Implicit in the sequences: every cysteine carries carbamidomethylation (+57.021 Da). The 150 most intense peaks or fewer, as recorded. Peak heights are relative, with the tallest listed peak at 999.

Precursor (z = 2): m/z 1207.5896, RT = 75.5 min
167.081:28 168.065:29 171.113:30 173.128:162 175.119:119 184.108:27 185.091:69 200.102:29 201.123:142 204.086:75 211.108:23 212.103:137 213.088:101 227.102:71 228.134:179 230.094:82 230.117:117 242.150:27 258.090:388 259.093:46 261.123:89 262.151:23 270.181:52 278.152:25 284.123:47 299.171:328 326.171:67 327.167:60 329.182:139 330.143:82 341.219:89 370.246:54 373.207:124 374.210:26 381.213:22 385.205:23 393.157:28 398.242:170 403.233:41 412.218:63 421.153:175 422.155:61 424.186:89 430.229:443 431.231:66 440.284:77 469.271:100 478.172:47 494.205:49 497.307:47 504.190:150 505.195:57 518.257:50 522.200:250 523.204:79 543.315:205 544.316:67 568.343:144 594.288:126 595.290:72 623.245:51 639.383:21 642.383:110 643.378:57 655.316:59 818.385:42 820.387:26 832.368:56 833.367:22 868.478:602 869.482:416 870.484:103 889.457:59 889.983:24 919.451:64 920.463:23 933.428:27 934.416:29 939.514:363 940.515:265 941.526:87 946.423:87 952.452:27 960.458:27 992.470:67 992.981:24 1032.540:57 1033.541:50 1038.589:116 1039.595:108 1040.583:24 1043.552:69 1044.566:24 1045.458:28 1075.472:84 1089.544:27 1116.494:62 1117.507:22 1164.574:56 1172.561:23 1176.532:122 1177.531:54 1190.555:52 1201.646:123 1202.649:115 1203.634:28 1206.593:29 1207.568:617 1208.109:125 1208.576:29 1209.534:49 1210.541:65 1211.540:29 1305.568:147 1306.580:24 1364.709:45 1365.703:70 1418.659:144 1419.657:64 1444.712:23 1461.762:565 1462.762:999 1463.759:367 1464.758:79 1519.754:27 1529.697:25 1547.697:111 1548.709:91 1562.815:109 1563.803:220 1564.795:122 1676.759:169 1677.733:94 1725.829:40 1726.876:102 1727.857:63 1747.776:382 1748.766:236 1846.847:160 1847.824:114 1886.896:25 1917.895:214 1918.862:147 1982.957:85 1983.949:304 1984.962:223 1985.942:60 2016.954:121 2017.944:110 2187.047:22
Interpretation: VQAVVAVAEELETEQYHDIDR, good
Modifications: none | Chemical formula: C104H164N28O38 | Calculated monoisotopic mass: 2413.1761 Da | Share of listed intensity explained: 23% | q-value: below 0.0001 | Protein match: Uncharacterized protein (DPMN_099624, A0A9D4R7U4) | Protein positions: 46-66 | Protein's organism: Dreissena polymorpha
Assignments:
mz,ion
175.119,y1
211.108,b2-NH3
228.134,b2
242.150,int. AVA
270.181,int. AVV
299.171,b3
341.219,int. AVVA
370.246,a4
381.213,b4-NH3
398.242,b4
403.233,y3
497.307,b5
518.257,y4
568.343,b6
655.316,y5
818.385,y6
946.423,y7
1075.472,y8
1176.532,y9
1177.531,y9 M+1
1305.568,y10
1306.580,y10 M+1
1418.659,y11
1419.657,y11 M+1
1529.697,y12-H2O
1547.697,y12
1548.709,y12 M+1
1676.759,y13
1747.776,y14
1748.766,y14 M+1
1846.847,y15
1917.895,y16
2016.954,y17
2017.944,y17 M+1
2187.047,y19
Likely also present: SLQTPCYTPYYVAPEVLGPEK (2+, m/z 1206.59): b2 201.123, b3 329.182, y3 373.207, b4 430.229, y5 543.315, y6 642.383, y8 868.478, y9 939.514, y10 1038.589, y11 1201.646, b10 1211.540, y12 1364.709, y13 1461.762, y14 1562.815, b17 1982.957

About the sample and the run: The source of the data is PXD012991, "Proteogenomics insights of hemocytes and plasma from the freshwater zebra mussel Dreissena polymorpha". The sample was sourced from Dreissena polymorpha. Digestion enzyme: trypsin. MS/MS acquired on Q Exactive.